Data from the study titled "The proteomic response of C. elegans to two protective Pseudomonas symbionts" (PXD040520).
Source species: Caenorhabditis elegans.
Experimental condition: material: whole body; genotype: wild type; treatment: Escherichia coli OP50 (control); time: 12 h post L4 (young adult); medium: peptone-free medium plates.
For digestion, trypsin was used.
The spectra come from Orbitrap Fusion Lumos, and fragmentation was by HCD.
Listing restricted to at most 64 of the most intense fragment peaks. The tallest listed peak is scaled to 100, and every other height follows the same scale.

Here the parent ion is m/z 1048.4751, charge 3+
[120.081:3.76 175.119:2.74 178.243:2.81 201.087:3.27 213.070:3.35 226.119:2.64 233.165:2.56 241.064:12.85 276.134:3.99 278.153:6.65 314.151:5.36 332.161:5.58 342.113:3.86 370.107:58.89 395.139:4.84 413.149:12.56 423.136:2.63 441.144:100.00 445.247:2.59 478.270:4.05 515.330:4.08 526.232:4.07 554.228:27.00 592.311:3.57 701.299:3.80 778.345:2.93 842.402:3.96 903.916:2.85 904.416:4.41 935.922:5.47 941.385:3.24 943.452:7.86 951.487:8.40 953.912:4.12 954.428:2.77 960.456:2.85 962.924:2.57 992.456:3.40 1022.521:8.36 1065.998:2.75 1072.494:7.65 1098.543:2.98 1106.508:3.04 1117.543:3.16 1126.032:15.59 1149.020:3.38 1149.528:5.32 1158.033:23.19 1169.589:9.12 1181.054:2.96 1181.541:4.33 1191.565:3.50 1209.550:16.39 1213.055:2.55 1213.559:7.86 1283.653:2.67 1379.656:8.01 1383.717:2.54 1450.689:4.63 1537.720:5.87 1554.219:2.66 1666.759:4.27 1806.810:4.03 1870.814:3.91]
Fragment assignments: 278.153 -> y2+, 478.270 -> y4+, 592.311 -> y5+, 842.402 -> y7+, 943.452 -> y8+, 1072.494 -> y9+, 1209.550 -> y10+, 1379.656 -> y12+, 1450.689 -> y13+, 1537.720 -> y14+, 1666.759 -> y15+, 1870.814 -> y17+, 935.922 -> y17++, 992.456 -> y18++, 1065.998 -> y19++, 1158.033 -> y21++, 241.064 -> b2+, 370.107 -> b3+, 441.144 -> b4+, 554.228 -> b5+, 701.299 -> b6+, 1191.565 -> y10-H2O+, 903.916 -> y17-CH4SO++, 960.456 -> y18-CH4SO++, 1126.032 -> y21-CH4SO++, 1149.020 -> y21-H2O++, 1149.528 -> y21-NH3++, 1213.055 -> y22-H2O++, 1213.559 -> y22-NH3++, 423.136 -> b4-H2O+, 213.070 -> a2+, 342.113 -> a3+, 413.149 -> a4+, 526.232 -> a5+, 201.087 -> int(EA), 226.119 -> int(QP), 276.134 -> int(FQ), 314.151 -> int(PSF-H2O), 332.161 -> int(PSF), 120.081 -> imm. F, 904.416 -> y17-CH4SO++ M+1
Best hit: C(+39.99)PEALFQPSFLGM(+15.99)ESAGIHETSYNSIMK
Conf.: moderate, 75%
Competing matches: none
Measured neutral mass: 3142.403 Da